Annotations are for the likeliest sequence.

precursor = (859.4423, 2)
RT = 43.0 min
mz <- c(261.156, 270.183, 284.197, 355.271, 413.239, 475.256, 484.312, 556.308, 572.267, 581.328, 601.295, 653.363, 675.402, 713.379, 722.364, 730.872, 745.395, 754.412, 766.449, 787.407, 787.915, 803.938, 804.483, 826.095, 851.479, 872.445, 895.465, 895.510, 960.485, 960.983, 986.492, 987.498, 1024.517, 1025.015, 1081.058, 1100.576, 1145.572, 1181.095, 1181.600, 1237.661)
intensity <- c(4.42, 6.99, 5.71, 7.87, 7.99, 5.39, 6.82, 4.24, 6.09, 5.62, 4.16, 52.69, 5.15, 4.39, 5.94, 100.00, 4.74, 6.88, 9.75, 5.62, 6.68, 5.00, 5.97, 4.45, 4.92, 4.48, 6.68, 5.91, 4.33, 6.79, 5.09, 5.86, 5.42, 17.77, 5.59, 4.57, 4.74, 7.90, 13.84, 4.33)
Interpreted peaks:
- 581.328: y(5)
- 872.445: y(7)
- 986.492: y(8)
- 730.872: y(12)²⁺
- 787.407: y(13)²⁺
- 722.364: y(12)-NH3²⁺
- 601.295: b(6)-H2O
- 475.256: int. IPTY
- 787.915: y(13)²⁺+i
- 987.498: y(8)+i
Best hit: GSIPTYINQYLSSFK (0.90)
Mods: none
Elemental formula: C80H120N18O24
Precursor error: -1.3 ppm
Share of listed intensity explained: 38%
Backbone bonds with an ion: 5 of 14
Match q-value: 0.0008
Measured neutral mass: 1716.870 Da
Order not fixed by the main ion series: G1-S2, P4-I7, Q9-Y10, L11-K15

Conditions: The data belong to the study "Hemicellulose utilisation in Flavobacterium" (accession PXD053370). The sample was sourced from Flavobacterium sp. F52. Experimental condition: strain: DSM2064 (UW101); material: whole cells; medium: minimal A medium with xyloglucan. Digest: trypsin. Instrument: Orbitrap Fusion.